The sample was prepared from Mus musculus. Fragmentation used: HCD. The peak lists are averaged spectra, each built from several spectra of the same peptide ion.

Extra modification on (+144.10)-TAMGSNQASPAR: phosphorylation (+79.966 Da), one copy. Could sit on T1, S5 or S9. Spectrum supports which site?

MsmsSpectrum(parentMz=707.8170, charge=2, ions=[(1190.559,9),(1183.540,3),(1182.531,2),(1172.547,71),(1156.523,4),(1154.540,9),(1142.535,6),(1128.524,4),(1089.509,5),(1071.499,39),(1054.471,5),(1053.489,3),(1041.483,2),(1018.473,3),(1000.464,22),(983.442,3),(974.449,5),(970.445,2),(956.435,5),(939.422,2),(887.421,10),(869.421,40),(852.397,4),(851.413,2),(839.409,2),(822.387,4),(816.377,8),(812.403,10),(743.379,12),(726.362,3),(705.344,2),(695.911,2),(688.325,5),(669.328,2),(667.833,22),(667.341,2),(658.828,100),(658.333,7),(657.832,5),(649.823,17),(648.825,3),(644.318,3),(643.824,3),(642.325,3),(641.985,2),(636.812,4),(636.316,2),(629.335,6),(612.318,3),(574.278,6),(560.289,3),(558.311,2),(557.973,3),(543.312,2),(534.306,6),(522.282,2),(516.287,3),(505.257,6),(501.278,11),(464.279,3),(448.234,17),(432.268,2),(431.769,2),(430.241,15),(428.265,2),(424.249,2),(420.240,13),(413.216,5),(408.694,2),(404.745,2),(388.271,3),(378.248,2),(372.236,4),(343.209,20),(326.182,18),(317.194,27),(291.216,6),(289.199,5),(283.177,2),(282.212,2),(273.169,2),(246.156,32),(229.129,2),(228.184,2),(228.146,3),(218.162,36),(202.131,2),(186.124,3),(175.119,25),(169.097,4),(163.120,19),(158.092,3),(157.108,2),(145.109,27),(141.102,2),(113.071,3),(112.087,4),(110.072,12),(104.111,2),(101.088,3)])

The site turns out to be S5: (+144.10)-TAMGS(+79.97)NQASPAR. Putting the modification on S5 matches b2 at 317.194, b3 at 448.234 and b4 at 505.257; putting it on T1 does not. When tested against y5 at 501.278, y6 at 629.335 and y7 at 743.379, the placement at S5 holds and the placement at S9 does not.

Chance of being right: 99%
Ions assigned: 658.828 -> prec-H3PO4^2, 869.421 -> y9-H3PO4, 1071.499 -> b10-H3PO4, 218.162 -> a1, 246.156 -> b1, 145.109 -> tag ion, 317.194 -> b2, 175.119 -> y1, 1000.464 -> y10-H3PO4, 343.209 -> y3, 326.182 -> y3-NH3, 448.234 -> b3, 430.241 -> y4, 420.240 -> a3, 743.379 -> y7, 501.278 -> y5, 887.421 -> b8-H3PO4, 812.403 -> y8-H3PO4, 816.377 -> b7-H3PO4, 505.257 -> b4, 574.278 -> b5-H3PO4, 629.335 -> y6, 1142.535 -> b11-H3PO4, 289.199 -> a2, 688.325 -> b6-H3PO4, 974.449 -> b9-H3PO4, 413.216 -> y4-NH3, 112.087 -> imm(R-NH3), 169.097 -> PA internal, 158.092 -> y1-NH3, 228.146 -> y2-H2O, 141.102 -> PA-CO internal, 229.129 -> y2-NH3, 157.108 -> y1-H2O